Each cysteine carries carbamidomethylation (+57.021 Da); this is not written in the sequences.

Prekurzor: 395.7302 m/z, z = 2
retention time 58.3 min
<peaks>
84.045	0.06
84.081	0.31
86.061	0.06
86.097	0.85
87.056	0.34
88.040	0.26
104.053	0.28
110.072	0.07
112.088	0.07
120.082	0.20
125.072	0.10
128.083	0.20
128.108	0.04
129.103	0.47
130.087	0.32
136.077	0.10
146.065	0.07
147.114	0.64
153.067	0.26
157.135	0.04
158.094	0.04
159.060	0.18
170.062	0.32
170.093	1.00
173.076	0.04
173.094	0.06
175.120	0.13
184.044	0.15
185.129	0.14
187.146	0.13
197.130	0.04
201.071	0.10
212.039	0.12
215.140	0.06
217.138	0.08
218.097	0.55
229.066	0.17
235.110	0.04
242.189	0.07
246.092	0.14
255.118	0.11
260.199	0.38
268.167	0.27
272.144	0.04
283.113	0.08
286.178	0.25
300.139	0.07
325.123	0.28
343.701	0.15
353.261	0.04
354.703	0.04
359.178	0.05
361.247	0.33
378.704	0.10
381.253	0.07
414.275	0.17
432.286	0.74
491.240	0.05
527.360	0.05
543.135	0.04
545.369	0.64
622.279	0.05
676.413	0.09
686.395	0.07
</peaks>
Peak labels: 147.114: y1 +K; 260.199: y2 +L; 361.247: y3 +T; 432.286: y4 +A; 545.369: y5 +L; 676.413: y6 +M; 246.092: b2 +NM; 359.178: b3 +L; 129.103: y1-H2O; 130.087: y1-NH3; 242.189: y2-H2O; 414.275: y4-H2O; 527.360: y5-H2O; 229.066: b2-NH3; 87.056: a1; 218.097: a2; 157.135: internal LA-CO; 173.094: internal AT; 185.129: internal LA; 187.146: internal TL-CO; 197.130: internal TL-H2O; 215.140: internal TL; 268.167: internal LAT-H2O; 286.178: internal LAT; 84.081: K-NH3 immonium; 86.097: L/I immonium; 104.053: M immonium
Best match: NMLATLK (very strong, 99%)
Theoretical neutral mass: 789.4419 Da
Precursor mass error: +5.0 ppm
Backbone bonds with an ion: 6 of 6
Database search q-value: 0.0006

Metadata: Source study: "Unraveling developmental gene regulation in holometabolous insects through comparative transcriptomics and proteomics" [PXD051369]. organism=Bombyx mori. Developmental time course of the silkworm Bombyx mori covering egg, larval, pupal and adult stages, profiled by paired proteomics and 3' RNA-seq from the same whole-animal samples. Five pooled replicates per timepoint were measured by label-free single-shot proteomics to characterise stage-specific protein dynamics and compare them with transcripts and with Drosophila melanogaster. Experimental condition: material: whole animal; time: egg, freshly laid (white); stage: egg. Proteolysis was carried out with trypsin. Fragmentation: HCD; instrument: Orbitrap Exploris 480.